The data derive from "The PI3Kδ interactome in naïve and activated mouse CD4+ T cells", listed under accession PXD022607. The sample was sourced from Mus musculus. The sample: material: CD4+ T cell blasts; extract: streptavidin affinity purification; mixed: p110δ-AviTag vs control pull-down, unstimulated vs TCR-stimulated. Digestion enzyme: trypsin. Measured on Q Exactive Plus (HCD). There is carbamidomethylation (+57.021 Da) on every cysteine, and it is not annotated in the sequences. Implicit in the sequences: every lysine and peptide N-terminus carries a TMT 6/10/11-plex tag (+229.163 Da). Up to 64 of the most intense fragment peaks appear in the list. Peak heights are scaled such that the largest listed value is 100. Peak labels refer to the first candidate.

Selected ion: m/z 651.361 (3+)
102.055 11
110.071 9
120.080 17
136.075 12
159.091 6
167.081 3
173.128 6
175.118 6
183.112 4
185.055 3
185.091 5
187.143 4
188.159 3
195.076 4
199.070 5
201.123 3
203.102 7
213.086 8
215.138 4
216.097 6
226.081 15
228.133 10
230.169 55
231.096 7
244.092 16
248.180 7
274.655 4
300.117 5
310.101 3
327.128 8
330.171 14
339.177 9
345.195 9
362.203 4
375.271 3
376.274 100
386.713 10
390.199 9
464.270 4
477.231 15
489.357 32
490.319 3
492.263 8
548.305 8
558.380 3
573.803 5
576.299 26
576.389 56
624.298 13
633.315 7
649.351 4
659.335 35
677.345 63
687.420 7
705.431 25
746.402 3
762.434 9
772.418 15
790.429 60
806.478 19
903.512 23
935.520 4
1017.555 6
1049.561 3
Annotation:
Imm-E	102.055
int VT-CO	173.128
int VT-H2O	183.112
int TL-CO	187.143
int VT	201.123
int ET-CO	203.102
int ET-H2O	213.086
int TL	215.138
int NE-CO	216.097
int NE-H2O	226.081
int LN	228.133
tag ion	230.169
int ET	231.096
int NE	244.092
a1	362.203
y1	376.274
b1	390.199
b2	477.231
y2	489.357
a3	548.305
y3-H2O	558.380
b3	576.299
y3	576.389
a4	649.351
b4-H2O	659.335
b4	677.345
y4-H2O	687.420
y4	705.431
a5	762.434
b5-H2O	772.418
b5	790.429
y5	806.478
b6	903.512
y6	935.520
b7	1017.555
y7	1049.561
First choice: CSVTLLNETESLK [0.99]
PTMs: only the fixed ones | Molecular formula: C78[13C]8H148N18[15N]2O28S | Calculated monoisotopic mass: 1951.0702 Da | Matched intensity: 78% | Cleavages seen: 12 of 12 | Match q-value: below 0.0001 | Protein: Metastasis-associated protein MTA1 (Mta1, Q8K4B0) | Location: 126-138 | Species: Mus musculus